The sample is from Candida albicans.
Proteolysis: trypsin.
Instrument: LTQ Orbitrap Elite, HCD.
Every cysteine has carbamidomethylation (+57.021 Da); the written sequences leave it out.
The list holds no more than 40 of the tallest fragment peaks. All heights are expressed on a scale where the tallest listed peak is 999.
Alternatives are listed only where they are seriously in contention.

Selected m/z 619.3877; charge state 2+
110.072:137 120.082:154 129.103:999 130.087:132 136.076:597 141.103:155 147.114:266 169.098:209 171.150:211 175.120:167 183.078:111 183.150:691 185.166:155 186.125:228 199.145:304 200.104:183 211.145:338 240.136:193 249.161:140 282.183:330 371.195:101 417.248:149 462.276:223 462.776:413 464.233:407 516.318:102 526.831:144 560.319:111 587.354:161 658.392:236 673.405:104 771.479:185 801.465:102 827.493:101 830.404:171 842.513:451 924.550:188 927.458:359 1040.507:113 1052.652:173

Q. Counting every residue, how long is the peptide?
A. Residues: 13.

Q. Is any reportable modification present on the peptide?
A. None.

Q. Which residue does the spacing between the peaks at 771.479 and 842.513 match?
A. The residue matching the gap of 71.034 is alanine (A), residue mass 71.037.

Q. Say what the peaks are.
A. 147.114 (y1), 417.248 (y4), 516.318 (y5), 587.354 (y6), 658.392 (y7), 771.479 (y8), 842.513 (y9), 1052.652 (y11), 526.831 (y11²⁺), 186.125 (b2), 129.103 (y1-H2O), 130.087 (y1-NH3), 169.098 (b2-NH3), 282.183 (b6-NH3²⁺)

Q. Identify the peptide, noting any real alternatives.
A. GKPIALAAVGNVK
Est. probability: 99%
Next best: -

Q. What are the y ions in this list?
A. y1, y4, y5, y6, y7, y8, y9 and y11.